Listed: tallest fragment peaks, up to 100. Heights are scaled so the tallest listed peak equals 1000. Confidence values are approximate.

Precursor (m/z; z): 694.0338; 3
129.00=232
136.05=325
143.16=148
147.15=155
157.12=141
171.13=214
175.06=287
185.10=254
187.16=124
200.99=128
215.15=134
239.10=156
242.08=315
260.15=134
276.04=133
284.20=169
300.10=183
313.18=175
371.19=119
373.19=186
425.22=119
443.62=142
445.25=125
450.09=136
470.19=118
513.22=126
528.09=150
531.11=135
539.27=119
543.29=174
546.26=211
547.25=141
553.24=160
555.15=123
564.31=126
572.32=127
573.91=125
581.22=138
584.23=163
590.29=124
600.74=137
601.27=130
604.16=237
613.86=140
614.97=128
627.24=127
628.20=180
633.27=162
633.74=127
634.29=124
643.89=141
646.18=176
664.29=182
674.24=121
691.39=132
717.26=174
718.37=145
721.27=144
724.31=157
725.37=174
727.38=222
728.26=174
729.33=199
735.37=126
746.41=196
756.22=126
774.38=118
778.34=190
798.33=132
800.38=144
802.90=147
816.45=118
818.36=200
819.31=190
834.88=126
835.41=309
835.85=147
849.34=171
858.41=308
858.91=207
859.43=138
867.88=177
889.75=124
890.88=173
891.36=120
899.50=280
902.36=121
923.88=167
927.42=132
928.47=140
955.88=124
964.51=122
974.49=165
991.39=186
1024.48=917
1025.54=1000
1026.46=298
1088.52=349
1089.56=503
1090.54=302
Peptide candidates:
1. VAIQLNDTHPSIGVAELM(+15.99)R 0.99
Elemental formula: C89H150N26O29S
Monoisotopic mass: 2079.0783 Da
Precursor mass error: +0.6 ppm
Explained intensity: 15%
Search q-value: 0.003
Observed mass: 2079.080 Da
Order not shown by the fragments: V1-A2, D7-H9, S11-A15, E16-M18
Ions assigned:
b2: 171.13
y1: 175.06
b3: 284.20
y4: 564.31
y13++: 721.27
y14++: 778.34
y15++: 835.41
y9 or y18++: 991.39
y10: 1088.52
b10: 1089.56
b10 M+1: 1090.54

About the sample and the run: Taxon: Trichodesmium erythraeum IMS101. Trichodesmium erythraeum IMS101 was grown under replete, iron-limited, phosphorus-limited and Fe/P co-limited conditions. Cell lines had been selected under 380 or 750 ppm CO2 for about 7 years. The study compares label-free proteomes across nutrient and CO2 treatments with three biological replicates each. Sample conditions: strain: IMS101. The peptides result from digestion with trypsin. Measurements were performed with Orbitrap Fusion as the instrument. Fragment m/z values are accurate only to about 0.5.